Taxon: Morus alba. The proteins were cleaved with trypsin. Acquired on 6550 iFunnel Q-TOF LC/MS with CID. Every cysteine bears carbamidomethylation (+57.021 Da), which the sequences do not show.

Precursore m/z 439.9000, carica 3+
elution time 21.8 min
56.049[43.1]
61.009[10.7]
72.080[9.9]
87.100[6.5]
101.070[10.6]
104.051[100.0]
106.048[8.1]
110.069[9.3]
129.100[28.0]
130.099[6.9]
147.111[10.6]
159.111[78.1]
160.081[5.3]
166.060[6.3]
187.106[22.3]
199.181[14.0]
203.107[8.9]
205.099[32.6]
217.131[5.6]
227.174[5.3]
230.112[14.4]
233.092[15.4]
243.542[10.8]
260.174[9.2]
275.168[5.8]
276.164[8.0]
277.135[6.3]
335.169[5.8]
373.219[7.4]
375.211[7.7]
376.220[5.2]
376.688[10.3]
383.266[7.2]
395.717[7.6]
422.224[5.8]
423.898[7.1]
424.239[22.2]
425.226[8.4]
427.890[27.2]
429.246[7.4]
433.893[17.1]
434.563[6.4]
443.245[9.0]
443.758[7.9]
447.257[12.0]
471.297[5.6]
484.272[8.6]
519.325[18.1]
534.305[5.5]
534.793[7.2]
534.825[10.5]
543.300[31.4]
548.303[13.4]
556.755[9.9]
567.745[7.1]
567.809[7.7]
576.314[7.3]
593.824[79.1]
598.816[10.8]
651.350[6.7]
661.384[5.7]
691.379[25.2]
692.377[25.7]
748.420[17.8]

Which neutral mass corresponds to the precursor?
It comes to 1316.678 Da, via (m/z − 1.00728) × 3.

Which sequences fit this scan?
MTTVHSITATQK [0.99]

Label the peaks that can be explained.
72.080 -> imm. V, 101.070 -> imm. Q, 104.051 -> imm. M, 110.069 -> imm. H, 147.111 -> y_1+, 205.099 -> a_2+, 230.112 -> int TQ, 233.092 -> b_2+, 275.168 -> y_2+, 376.220 -> y_3+, 376.688 -> b_7-H2O++, 429.246 -> y_4-H2O+, 433.893 -> precursor-H2O+++, 443.245 -> y_8++, 447.257 -> y_4+, 484.272 -> y_9-NH3++, 534.305 -> y_10-H2O++, 534.793 -> y_10-NH3++, 543.300 -> y_10++, 548.303 -> y_5+, 593.824 -> y_11++, 661.384 -> y_6+, 748.420 -> y_7+

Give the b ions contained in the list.
b2.